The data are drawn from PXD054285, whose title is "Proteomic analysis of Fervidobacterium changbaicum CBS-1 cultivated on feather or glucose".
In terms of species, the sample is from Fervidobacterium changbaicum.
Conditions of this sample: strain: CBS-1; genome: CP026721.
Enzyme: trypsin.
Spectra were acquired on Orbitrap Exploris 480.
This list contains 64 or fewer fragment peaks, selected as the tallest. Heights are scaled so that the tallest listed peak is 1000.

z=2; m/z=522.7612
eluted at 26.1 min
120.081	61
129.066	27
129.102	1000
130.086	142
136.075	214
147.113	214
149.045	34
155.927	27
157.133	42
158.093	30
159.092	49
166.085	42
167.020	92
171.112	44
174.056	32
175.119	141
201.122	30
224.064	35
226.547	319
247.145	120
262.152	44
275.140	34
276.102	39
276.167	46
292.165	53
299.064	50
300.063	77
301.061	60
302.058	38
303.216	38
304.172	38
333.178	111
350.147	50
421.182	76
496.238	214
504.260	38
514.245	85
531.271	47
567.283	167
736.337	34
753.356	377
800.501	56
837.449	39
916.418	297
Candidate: KYWAYGEK
Probability correct: 0.99
Theoretical neutral mass: 1043.5076 Da | Share of listed intensity explained: 64% | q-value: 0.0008 | Precursor neutral mass: 1043.508 Da | Residues whose order the peaks leave open: G6-E7
Matched peaks:
* 129.10 = y1-H2O
* 130.09 = y1-NH3
* 136.08 = Y immonium
* 147.11 = y1
* 159.09 = W immonium
* 275.14 = b4^2
* 292.17 = b2
* 333.18 = y3
* 350.15 = YW internal
* 496.24 = y4
* 514.25 = precursor-NH3^2
* 531.27 = b4-H2O
* 567.28 = y5
* 736.34 = y6-NH3
* 753.36 = y6
* 916.42 = y7